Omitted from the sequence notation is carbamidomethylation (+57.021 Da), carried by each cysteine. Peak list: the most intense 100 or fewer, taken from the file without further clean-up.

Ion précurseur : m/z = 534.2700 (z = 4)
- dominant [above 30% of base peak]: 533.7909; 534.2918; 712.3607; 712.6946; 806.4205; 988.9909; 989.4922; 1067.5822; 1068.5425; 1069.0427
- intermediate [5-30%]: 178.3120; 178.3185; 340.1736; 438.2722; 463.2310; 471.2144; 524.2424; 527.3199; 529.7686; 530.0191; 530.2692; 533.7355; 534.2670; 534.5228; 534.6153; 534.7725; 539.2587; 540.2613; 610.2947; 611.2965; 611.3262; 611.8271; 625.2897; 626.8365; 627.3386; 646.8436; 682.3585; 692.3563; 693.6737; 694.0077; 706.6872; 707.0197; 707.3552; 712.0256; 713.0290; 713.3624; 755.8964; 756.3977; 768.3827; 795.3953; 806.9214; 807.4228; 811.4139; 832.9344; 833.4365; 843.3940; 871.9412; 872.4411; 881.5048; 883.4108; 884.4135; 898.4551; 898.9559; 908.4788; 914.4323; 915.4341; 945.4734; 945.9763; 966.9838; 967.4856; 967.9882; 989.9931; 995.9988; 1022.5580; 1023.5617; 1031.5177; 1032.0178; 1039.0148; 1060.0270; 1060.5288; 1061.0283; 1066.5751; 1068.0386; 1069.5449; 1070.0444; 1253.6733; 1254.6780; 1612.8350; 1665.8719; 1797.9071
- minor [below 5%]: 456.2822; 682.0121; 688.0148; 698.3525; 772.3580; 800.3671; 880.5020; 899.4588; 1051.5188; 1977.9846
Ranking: {"GAGHMVPTDKPLAAFTMFSR": 0.99}
Elemental formula: C95H148N26O26S2 | Calculated monoisotopic mass: 2133.0500 Da | Precursor mass error: +0.4 ppm | Share of listed intensity explained: 41% | Bond coverage: 13 of 19 | Source protein: Lysosomal protective protein (CTSA, P10619) | Species: Homo sapiens | Observed mass: 2133.051 Da
Marked peaks: 340.17 [c4]; 471.21 [c5]; 524.24 [z4]; 529.77 [parent-H2O 4+]; 530.02 [parent-NH3 4+]; 530.27 [parent-NH3 4+ 13C]; 534.27 [parent 4+]; 534.52 [parent 4+ 13C]; 534.77 [parent 4+ 13C2]; 540.26 [y4]; 611.33 [c12 2+]; 611.83 [c12 2+ 13C]; 625.29 [z5]; 626.84 [z11 2+]; 627.34 [z11 2+ 13C]; 646.84 [c13 2+]; 682.36 [c14 2+]; 692.36 [y12 2+]; 712.03 [parent 3+]; 755.90 [c15 2+]; 756.40 [c15 2+ 13C]; 768.38 [c8]; 772.36 [z6]; 806.42 [c16 2+]; 806.92 [c16 2+ 13C]; 807.42 [c16 2+ 13C2]; 832.93 [z15 2+]; 833.44 [z15 2+ 13C]; 843.39 [z7]; 871.94 [c17 2+]; 872.44 [c17 2+ 13C]; 883.41 [c9]; 884.41 [c9 13C]; 898.46 [z16 2+]; 898.96 [z16 2+ 13C]; 899.46 [z16 2+ 13C2]; 914.43 [z8]; 915.43 [z8 13C]; 945.47 [c18 2+]; 945.98 [c18 2+ 13C]; 966.98 [z17 2+]; 967.49 [z17 2+ 13C]; 967.99 [z17 2+ 13C2]; 988.99 [c19 2+]; 989.49 [c19 2+ 13C]; 989.99 [c19 2+ 13C2]; 1253.67 [z11+H]; 1254.68 [z11+H 13C]; 1665.87 [z15+H]

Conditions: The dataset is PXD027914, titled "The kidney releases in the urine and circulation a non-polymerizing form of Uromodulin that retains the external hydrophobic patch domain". The sample was taken from Homo sapiens. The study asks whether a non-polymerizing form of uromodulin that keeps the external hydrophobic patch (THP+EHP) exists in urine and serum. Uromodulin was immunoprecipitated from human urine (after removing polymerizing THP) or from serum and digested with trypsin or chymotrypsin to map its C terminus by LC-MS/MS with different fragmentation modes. Experimental condition: method: Orbitrap Fusion Lumos, trypsin digest, EThcD. The peptides result from digestion with trypsin. Fragmentation by EThcD.